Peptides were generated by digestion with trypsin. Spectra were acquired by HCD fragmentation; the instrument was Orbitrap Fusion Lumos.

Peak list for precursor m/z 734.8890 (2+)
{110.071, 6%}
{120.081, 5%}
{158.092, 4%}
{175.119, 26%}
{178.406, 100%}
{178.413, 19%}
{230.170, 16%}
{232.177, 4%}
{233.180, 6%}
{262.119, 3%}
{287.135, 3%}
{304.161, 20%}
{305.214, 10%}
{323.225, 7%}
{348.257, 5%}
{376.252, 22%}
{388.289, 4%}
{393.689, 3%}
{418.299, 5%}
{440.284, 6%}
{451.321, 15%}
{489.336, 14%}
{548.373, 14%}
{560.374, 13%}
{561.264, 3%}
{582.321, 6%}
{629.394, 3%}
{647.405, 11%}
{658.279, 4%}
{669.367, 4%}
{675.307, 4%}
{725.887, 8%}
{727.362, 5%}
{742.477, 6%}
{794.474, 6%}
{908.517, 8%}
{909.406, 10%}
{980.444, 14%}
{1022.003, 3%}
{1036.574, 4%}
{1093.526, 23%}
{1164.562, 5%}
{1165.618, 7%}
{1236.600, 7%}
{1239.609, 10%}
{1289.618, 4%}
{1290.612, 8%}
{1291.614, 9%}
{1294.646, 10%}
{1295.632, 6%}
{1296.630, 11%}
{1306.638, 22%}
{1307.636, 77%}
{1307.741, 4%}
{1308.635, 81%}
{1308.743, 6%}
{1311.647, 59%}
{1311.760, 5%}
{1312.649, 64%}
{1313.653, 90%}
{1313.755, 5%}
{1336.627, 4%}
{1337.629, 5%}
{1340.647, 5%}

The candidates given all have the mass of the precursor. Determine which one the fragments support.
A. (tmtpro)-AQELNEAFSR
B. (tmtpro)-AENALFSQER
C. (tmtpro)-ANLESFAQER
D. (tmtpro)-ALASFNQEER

D, i.e. (tmtpro)-ALASFNQEER.

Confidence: very high
Interpreted peaks: 120.081: Imm-F, 158.092: y1-NH3+, 175.119: y1+, 287.135: y2-NH3+, 304.161: y2+, 305.214: tag ion, 348.257: a1+, 376.252: b1+, 489.336: b2+, 560.374: b3+, 561.264: y4+, 629.394: b4-H2O+, 647.405: b4+, 658.279: y5-NH3+, 675.307: y5+, 725.887: p-H2O++, 794.474: b5+, 908.517: b6+, 909.406: y7+, 980.444: y8+, 1036.574: b7+, 1093.526: y9+, 1165.618: b8+